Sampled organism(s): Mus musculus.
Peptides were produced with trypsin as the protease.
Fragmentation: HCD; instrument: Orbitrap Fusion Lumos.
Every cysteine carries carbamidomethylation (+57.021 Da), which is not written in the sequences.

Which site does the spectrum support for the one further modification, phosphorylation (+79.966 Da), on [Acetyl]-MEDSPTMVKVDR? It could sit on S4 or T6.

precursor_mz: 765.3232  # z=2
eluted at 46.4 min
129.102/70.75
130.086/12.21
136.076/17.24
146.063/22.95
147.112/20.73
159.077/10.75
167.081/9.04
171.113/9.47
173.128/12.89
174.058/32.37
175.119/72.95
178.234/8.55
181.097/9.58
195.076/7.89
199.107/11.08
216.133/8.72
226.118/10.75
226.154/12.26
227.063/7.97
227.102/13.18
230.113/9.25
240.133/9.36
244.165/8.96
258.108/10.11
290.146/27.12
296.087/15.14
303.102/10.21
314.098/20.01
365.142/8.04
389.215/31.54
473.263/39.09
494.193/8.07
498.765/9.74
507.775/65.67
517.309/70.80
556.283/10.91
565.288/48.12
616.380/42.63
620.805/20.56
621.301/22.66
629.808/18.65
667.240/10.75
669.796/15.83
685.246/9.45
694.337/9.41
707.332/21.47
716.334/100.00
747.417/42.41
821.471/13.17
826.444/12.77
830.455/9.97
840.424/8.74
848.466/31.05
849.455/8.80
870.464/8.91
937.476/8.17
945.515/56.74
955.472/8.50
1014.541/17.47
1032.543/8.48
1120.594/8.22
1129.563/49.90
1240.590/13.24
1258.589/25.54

There is a fit between y8++ at 473.263, y7 at 848.466 and y8 at 945.515 and S4, and none between y8++ at 473.263, y7 at 848.466 and y8 at 945.515 and T6. S4 is the site: [Acetyl]-MEDS[Phospho]PTMVKVDR.

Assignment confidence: 99%
Ions assigned: 716.33 -> p-H3PO4++, 175.12 -> y1, 517.31 -> y4, 507.78 -> y9-H3PO4++, 945.52 -> y8, 1129.56 -> y10-H3PO4, 565.29 -> y10-H3PO4++, 616.38 -> y5, 747.42 -> y6, 473.26 -> y8++, 174.06 -> b1, 389.22 -> y3, 848.47 -> y7, 290.15 -> y2, 146.06 -> a1, 629.81 -> y11-H3PO4++, 1014.54 -> y9-H3PO4, 669.80 -> y11-H2O++, 199.11 -> int(PT), 303.10 -> b2, 830.46 -> y7-H2O, 181.10 -> int(PT-H2O), 171.11 -> int(PT-CO), 685.25 -> b6-H3PO4